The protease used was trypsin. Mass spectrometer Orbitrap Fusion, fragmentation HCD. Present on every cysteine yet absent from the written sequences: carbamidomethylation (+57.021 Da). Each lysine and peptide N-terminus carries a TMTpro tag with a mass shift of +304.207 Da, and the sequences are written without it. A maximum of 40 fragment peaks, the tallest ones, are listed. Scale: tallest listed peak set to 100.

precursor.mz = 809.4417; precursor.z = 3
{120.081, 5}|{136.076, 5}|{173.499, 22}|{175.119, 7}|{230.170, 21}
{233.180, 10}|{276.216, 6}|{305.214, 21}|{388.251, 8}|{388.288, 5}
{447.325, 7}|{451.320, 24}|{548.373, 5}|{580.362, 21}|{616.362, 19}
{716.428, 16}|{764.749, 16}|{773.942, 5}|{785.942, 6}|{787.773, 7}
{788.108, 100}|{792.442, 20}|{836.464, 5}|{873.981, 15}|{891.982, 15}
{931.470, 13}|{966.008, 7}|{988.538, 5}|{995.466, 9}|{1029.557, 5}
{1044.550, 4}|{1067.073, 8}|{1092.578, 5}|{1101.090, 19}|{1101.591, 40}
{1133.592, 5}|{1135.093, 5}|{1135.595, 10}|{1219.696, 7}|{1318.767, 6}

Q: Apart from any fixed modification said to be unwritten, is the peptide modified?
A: Yes, report oxidation on M1.

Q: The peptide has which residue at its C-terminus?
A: K, that is, lysine.

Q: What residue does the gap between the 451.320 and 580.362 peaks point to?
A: Observed 129.042, residue mass 129.043, matched to glutamate (E).

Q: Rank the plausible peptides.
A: {"M[Oxidation]LDAEDIVGTLRPDEK": "99%"}

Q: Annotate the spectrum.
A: 305.21 whole tag; 451.32 y1; 580.36 y2; 616.36 b3-64; 716.43 y10^2; 773.94 y11^2; 788.11 precursor-64^3; 792.44 y4; 873.98 y13^2; 931.47 b6-64; 995.47 b6; 1044.55 b7-64; 1219.70 y8; 1318.77 y9

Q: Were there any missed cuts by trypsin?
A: Zero.

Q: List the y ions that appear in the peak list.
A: y1, y2, y4, y8, y9, y10, y11 and y13.

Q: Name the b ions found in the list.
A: b6.